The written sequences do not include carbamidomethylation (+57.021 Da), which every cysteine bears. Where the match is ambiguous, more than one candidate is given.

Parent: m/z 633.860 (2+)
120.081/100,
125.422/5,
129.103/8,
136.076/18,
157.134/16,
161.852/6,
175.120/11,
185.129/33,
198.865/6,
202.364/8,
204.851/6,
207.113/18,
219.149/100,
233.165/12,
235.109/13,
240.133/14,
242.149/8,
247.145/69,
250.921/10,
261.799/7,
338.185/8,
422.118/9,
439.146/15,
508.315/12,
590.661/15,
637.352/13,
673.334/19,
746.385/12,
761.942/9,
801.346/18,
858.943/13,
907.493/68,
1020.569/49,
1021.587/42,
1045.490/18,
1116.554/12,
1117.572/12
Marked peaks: [(508.315, "y4"), (637.352, "y5"), (907.493, "y8"), (1020.569, "y9"), (247.145, "b2"), (129.103, "y1-H2O"), (219.149, "a2"), (120.081, "imm F")]
Likeliest peptide: VFLGNVETFIK
Certainty: 0.80
Not ruled out: none found

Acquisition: Material from Homo sapiens was analysed. Digestion of the proteins employed trypsin. The fragments were produced by HCD.